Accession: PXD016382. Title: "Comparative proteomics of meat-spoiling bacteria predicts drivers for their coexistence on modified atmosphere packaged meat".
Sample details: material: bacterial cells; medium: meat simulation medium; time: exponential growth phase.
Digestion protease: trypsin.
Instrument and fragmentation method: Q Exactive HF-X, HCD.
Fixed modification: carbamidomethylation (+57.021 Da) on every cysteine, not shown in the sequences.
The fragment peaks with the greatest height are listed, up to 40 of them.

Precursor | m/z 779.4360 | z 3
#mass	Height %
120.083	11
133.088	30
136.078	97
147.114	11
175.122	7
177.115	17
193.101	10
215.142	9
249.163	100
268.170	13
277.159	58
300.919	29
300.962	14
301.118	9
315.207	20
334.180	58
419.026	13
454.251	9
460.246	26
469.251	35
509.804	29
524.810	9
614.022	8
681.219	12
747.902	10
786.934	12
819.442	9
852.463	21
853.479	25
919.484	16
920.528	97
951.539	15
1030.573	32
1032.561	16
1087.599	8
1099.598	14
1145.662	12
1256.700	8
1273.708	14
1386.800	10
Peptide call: YLGYPGLWLQLLTTKEPTDK
Match probability: 99%
Chemical formula: C111H170N24O31 | Theoretical neutral mass: 2335.2464 Da | Precursor error: +17.0 ppm | Explained intensity: 63% | Bonds covered: 11 of 19 | Neutral mass: 2335.286 Da
Explained peaks: 147.114 -> y1 | 460.246 -> y4 | 919.484 -> y8 | 1032.561 -> y9 | 1145.662 -> y10 | 1273.708 -> y11 | 1386.800 -> y12 | 786.934 -> y13^2+ | 920.528 -> y16^2+ | 1030.573 -> y18^2+ | 277.159 -> b2 | 334.180 -> b3 | 1256.700 -> y11-17 | 249.163 -> a2 | 215.142 -> int. LT | 268.170 -> int. PGL | 454.251 -> int. PGLW | 136.078 -> Y immonium